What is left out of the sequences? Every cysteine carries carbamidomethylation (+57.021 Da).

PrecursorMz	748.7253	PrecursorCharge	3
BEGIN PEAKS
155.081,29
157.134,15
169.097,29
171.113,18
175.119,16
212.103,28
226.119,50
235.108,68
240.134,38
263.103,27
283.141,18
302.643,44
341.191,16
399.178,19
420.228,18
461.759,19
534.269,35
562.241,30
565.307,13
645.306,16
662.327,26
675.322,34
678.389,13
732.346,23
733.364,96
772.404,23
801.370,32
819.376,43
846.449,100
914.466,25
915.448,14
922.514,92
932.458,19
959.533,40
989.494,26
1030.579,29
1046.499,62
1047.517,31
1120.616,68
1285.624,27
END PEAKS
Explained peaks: y(3) 420.228, y(4) 534.269, y(5) 662.327, y(6) 733.364, y(7) 846.449, y(8) 959.533, y(9) 1030.579, b(4) 399.178, b(5) 562.241, b(6) 675.322, b(7) 732.346, b(8) 819.376, b(9) 932.458, b(10) 989.494, b(11) 1046.499, b(14) 1285.624, y(5)-17 645.306, b(8)-18 801.370, int(GP) 155.081, int(PA) 169.097, int(LG) 171.113, int(GGP) 212.103, int(GPA) 226.119, int(PAA) 240.134, int(GGPA) 283.141
Peptide matches:
1. HGGFYLGSIGGPAAILAQNCIK (prob. 0.99)
Modifications: only the fixed ones; Precursor error: +0.9 ppm; Bond coverage: 15 of 21; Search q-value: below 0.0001; Taxon: Echinococcus multilocularis; Neutral mass: 2243.154 Da

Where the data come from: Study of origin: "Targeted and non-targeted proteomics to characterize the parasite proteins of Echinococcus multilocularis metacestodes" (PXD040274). The sample comes from Echinococcus multilocularis. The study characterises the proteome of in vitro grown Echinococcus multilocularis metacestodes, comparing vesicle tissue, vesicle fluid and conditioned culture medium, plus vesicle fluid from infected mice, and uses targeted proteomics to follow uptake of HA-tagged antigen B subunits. Sample conditions: material: metacestode vesicle tissue; method: nanoLC C18, Q Exactive, data-dependent label-free. Proteins were proteolysed with trypsin. Peptides were fragmented with HCD.